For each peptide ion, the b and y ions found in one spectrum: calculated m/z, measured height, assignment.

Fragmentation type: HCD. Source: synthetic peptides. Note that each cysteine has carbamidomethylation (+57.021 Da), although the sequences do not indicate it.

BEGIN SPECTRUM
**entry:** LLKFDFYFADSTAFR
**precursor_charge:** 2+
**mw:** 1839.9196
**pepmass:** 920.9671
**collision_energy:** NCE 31
|m/z|I(rel)|ion|
|:---|:---|:---|
|175.119|164|y1|
|227.175|96|b2|
|322.187|40|y2|
|355.270|92|b3|
|393.224|41|y3|
|494.272|48|y4|
|502.339|381|b4|
|539.254|27|y9++|
|581.304|553|y5|
|617.366|189|b5|
|696.331|175|y6|
|743.836|17|y12++|
|764.434|126|b6|
|767.368|401|y7|
|807.883|984|y13++|
|864.425|157|y14++|
|914.437|742|y8|
|927.497|75|b7|
|1074.566|33|b8|
|1077.500|679|y9|
|1145.603|25|b9|
|1224.568|640|y10|
|1260.630|22|b10|
|1339.595|796|y11|
|1486.664|999|y12|
|1614.759|121|y13|
END SPECTRUM

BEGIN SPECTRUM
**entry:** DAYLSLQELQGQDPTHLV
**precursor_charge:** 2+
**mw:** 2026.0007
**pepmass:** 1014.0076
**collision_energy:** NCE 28
|m/z|I(rel)|ion|
|:---|:---|:---|
|350.135|989|b3|
|463.219|300|b4|
|550.251|325|b5|
|566.330|783|y5|
|663.335|251|b6|
|681.357|466|y6|
|791.393|206|b7|
|866.437|999|y8|
|920.436|399|b8|
|994.495|391|y9|
|1033.520|217|b9|
|1107.579|536|y10|
|1218.600|129|b11|
|1236.622|332|y11|
|1364.680|213|y12|
END SPECTRUM

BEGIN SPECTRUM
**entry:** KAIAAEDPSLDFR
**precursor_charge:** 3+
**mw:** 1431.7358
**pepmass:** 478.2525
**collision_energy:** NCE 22
|m/z|I(rel)|ion|
|:---|:---|:---|
|175.119|9|y1|
|200.139|12|b2|
|228.152|3|b5++|
|275.653|41|y4++|
|292.674|33|b6++|
|313.223|80|b3|
|319.169|5|y5++|
|322.187|208|y2|
|350.187|42|b7++|
|367.695|999|y6++|
|384.261|87|b4|
|398.714|69|b8++|
|425.209|127|y7++|
|437.214|258|y3|
|442.230|34|b9++|
|455.298|191|b5|
|498.772|3|b10++|
|525.249|5|y9++|
|550.298|253|y4|
|560.767|6|y10++|
|584.340|192|b6|
|617.309|1|y11++|
|637.330|236|y5|
|699.367|674|b7|
|734.383|300|y6|
|796.420|8|b8|
|849.410|42|y7|
|883.452|64|b9|
|978.453|2|y8|
|1049.490|1|y9|
END SPECTRUM

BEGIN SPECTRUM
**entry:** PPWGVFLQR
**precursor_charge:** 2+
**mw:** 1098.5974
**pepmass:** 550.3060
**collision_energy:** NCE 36
|m/z|I(rel)|ion|
|:---|:---|:---|
|175.119|134|y1|
|195.113|42|b2|
|303.178|34|y2|
|381.192|22|b3|
|416.262|60|y3|
|438.214|30|b4|
|453.253|7|y7++|
|501.780|225|y8++|
|537.282|32|b5|
|563.330|245|y4|
|662.398|113|y5|
|684.350|37|b6|
|719.420|999|y6|
|797.434|19|b7|
|905.499|735|y7|
|1002.552|532|y8|
END SPECTRUM

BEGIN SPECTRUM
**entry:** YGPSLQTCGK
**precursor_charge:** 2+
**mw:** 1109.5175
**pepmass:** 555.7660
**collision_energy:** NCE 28
|m/z|I(rel)|ion|
|:---|:---|:---|
|147.113|7|y1|
|204.134|19|y2|
|221.092|58|b2|
|297.139|1|y5++|
|318.145|6|b3|
|353.681|2|y6++|
|364.165|24|y3|
|397.197|3|y7++|
|405.177|9|b4|
|445.724|999|y8++|
|465.213|75|y4|
|474.234|177|y9++|
|518.261|16|b5|
|593.271|92|y5|
|646.320|10|b6|
|706.355|60|y6|
|747.367|2|b7|
|793.387|67|y7|
|890.440|73|y8|
|907.398|2|b8|
|947.461|76|y9|
END SPECTRUM

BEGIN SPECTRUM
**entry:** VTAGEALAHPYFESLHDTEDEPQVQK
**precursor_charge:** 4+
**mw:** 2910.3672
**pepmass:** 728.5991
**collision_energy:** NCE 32
|m/z|I(rel)|ion|
|:---|:---|:---|
|138.089|62|y2++|
|147.113|240|y1|
|201.123|537|b2|
|275.171|201|y2|
|329.182|37|b4|
|374.240|126|y3|
|502.298|48|y4|
|599.351|337|y5|
|629.317|25|b12++|
|663.302|252|y11++|
|719.844|144|y12++|
|728.394|999|y6|
|733.671|44|y18+++|
|737.354|34|b14++|
|763.360|64|y13++|
|795.045|31|y20+++|
|818.724|84|y21+++|
|843.421|102|y7|
|861.738|41|y22+++|
|862.426|60|b16++|
|880.745|183|y23+++|
|901.416|50|y15++|
|904.424|364|y24+++|
|938.107|155|y25+++|
|947.495|29|b10|
|1031.474|395|y17++|
|1073.511|137|y9|
|1100.003|105|y18++|
|1135.522|107|y19++|
|1188.538|248|y10|
|1192.064|56|y20++|
|1325.597|91|y11|
|1386.669|39|b13|
END SPECTRUM

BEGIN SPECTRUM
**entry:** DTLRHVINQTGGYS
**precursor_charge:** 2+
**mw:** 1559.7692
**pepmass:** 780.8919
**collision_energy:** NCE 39
|m/z|I(rel)|ion|
|:---|:---|:---|
|106.050|95|y1|
|217.082|75|b2|
|269.113|206|y2|
|418.243|145|b7++|
|475.264|355|b8++|
|486.267|667|b4|
|539.294|142|b9++|
|618.328|71|b11++|
|623.326|999|b5|
|646.839|57|b12++|
|722.394|831|b6|
|835.478|483|b7|
|949.521|387|b8|
|1077.580|76|b9|
END SPECTRUM

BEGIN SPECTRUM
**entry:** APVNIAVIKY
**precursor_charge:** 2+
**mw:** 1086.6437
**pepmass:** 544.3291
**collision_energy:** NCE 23
|m/z|I(rel)|ion|
|:---|:---|:---|
|169.097|226|b2|
|182.081|172|y1|
|268.166|166|b3|
|310.176|522|y2|
|382.208|100|b4|
|423.260|193|y3|
|453.792|207|b9++|
|460.284|72|y8++|
|495.293|287|b5|
|508.811|999|y9++|
|522.329|132|y4|
|566.330|116|b6|
|593.366|370|y5|
|665.398|350|b7|
|706.450|124|y6|
|778.482|697|b8|
|820.493|361|y7|
|906.577|96|b9|
|919.561|319|y8|
|1016.614|40|y9|
END SPECTRUM

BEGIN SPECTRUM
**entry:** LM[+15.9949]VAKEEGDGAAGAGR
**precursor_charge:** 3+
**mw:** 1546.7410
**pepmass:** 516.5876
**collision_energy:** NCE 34
|m/z|I(rel)|ion|
|:---|:---|:---|
|175.119|80|y1|
|216.122|55|y5++|
|232.140|70|y2|
|261.127|361|b2|
|303.178|119|y3|
|360.195|942|b3|
|360.199|942|y4|
|431.232|999|b4|
|431.236|999|y5|
|437.721|26|b8++|
|502.273|183|y6|
|523.745|32|b10++|
|559.295|618|y7|
|594.782|232|b12++|
|594.784|232|y13++|
|644.318|216|y14++|
|674.322|122|y8|
|688.370|28|b6|
|717.836|147|y15++|
|731.343|329|y9|
|817.412|10|b7|
|860.386|257|y10|
|874.434|12|b8|
|989.428|372|y11|
|1046.482|39|b10|
|1117.519|72|b11|
|1117.523|72|y12|
|1188.557|47|b12|
|1188.560|47|y13|
END SPECTRUM

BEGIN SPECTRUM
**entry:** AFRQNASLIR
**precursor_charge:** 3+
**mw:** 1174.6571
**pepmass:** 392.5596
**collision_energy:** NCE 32
|m/z|I(rel)|ion|
|:---|:---|:---|
|144.605|1|y2++|
|175.119|479|y1|
|188.111|4|b3++|
|201.147|17|y3++|
|219.113|31|b2|
|244.663|7|y4++|
|252.140|7|b4++|
|288.203|429|y2|
|309.161|45|b5++|
|344.680|30|b6++|
|375.214|122|b3|
|388.196|3|b7++|
|401.287|518|y3|
|479.283|292|y8++|
|488.319|999|y4|
|503.272|128|b4|
|552.817|299|y9++|
|559.356|152|y5|
|617.315|352|b5|
|673.399|31|y6|
|688.353|42|b6|
|775.385|17|b7|
|801.458|33|y7|
|888.469|4|b8|
END SPECTRUM

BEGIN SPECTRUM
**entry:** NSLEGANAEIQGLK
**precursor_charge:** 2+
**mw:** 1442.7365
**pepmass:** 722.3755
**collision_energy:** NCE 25
|m/z|I(rel)|ion|
|:---|:---|:---|
|147.113|58|y1|
|202.082|212|b2|
|260.197|19|y2|
|315.166|380|b3|
|317.218|117|y3|
|444.209|178|b4|
|445.277|115|y4|
|501.230|23|b5|
|558.361|108|y5|
|565.296|33|y11++|
|572.267|34|b6|
|621.838|223|y12++|
|665.354|23|y13++|
|686.310|13|b7|
|687.404|121|y6|
|757.348|27|b8|
|758.441|167|y7|
|872.484|360|y8|
|886.390|8|b9|
|943.521|183|y9|
|999.474|30|b10|
|1000.542|999|y10|
|1129.585|796|y11|
|1242.669|130|y12|
|1297.638|10|b13|
END SPECTRUM

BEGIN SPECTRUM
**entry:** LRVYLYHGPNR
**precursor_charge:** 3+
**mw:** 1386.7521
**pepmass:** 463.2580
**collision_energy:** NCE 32
|m/z|I(rel)|ion|
|:---|:---|:---|
|175.119|160|y1|
|270.192|29|b2|
|289.162|11|y2|
|290.651|331|y5++|
|369.261|18|b3|
|372.183|14|y6++|
|386.215|190|y3|
|443.236|999|y4|
|473.269|36|b7++|
|501.780|20|b8++|
|532.324|200|b4|
|580.295|322|y5|
|645.408|433|b5|
|743.358|61|y6|
|808.472|612|b6|
END SPECTRUM

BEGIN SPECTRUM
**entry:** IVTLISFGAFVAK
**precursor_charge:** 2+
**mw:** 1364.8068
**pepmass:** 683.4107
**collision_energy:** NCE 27
|m/z|I(rel)|ion|
|:---|:---|:---|
|147.113|114|y1|
|213.160|582|b2|
|218.150|145|y2|
|314.207|336|b3|
|427.292|306|b4|
|464.287|113|y4|
|592.345|208|y6|
|739.414|231|y7|
|826.446|999|y8|
|939.530|512|y9|
|1052.614|139|y10|
|1153.662|728|y11|
END SPECTRUM

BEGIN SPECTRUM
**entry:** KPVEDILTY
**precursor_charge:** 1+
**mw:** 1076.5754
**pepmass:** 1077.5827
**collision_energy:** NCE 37
|m/z|I(rel)|ion|
|:---|:---|:---|
|226.155|467|b2|
|325.223|704|b3|
|454.266|248|b4|
|569.293|999|b5|
|682.377|655|b6|
|795.461|229|b7|
END SPECTRUM